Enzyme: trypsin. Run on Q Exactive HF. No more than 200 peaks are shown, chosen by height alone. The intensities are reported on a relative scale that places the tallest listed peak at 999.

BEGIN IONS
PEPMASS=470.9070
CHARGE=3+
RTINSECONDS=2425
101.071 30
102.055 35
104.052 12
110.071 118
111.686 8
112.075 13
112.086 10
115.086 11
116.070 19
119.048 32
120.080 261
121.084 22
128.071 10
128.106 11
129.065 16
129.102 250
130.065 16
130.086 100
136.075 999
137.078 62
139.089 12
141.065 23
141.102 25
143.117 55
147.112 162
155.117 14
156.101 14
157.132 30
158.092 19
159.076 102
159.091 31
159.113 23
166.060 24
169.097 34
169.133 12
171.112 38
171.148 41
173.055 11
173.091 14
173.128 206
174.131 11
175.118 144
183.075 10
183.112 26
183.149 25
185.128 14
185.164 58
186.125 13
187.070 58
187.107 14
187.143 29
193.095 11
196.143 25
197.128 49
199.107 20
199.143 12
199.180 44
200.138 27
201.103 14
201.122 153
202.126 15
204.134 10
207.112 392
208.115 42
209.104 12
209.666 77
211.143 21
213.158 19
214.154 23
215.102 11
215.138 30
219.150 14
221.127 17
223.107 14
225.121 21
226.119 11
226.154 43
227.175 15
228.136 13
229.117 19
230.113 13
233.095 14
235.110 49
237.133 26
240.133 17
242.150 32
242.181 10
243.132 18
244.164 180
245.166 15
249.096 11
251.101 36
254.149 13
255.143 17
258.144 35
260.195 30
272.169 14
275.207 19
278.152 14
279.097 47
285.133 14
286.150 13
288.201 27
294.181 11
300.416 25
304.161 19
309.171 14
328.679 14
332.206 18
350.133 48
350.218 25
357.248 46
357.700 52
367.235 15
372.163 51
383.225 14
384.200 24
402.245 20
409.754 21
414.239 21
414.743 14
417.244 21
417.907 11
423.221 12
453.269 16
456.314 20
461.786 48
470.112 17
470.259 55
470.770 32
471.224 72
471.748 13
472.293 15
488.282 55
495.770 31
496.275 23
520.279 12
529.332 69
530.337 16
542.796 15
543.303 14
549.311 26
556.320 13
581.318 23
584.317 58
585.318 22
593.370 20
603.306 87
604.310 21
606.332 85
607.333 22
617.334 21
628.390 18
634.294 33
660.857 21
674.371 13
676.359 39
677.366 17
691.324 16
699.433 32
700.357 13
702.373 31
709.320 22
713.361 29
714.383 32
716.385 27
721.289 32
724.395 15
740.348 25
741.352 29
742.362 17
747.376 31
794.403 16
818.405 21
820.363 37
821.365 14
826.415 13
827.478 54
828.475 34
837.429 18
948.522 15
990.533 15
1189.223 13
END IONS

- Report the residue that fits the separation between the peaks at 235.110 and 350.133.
  Gap 115.023: aspartate (D), residue mass 115.027.

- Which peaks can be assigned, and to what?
  m/z 147.112: y1
m/z 244.164: y2
m/z 357.248: y3
m/z 456.314: y4
m/z 593.370: y5
m/z 827.478: y7
m/z 414.239: y7++
m/z 990.533: y8
m/z 495.770: y8++
m/z 235.110: b2
m/z 350.133: b3
m/z 129.102: y1-H2O
m/z 130.086: y1-NH3
m/z 226.154: y2-H2O
m/z 207.112: a2
m/z 159.076: int. DA-CO
m/z 183.149: int. LP-CO
m/z 185.164: int. VL-CO
m/z 187.070: int. DA
m/z 211.143: int. LP
m/z 213.158: int. VL
m/z 223.107: int. YS-CO
m/z 237.133: int. HV
m/z 251.101: int. YS
m/z 279.097: int. YD
m/z 285.133: int. FH
m/z 350.218: int. HVL
m/z 372.163: int. SFH
m/z 384.200: int. FHV
m/z 110.071: imm. H
m/z 120.080: imm. F
m/z 136.075: imm. Y
m/z 121.084: imm. F M+1
m/z 137.078: imm. Y M+1
m/z 208.115: a2 M+1
m/z 245.166: y2 M+1
m/z 414.743: y7++ M+1
m/z 496.275: y8++ M+1
m/z 828.475: y7 M+1

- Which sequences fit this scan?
  AYDAYSFHVLPK (99%)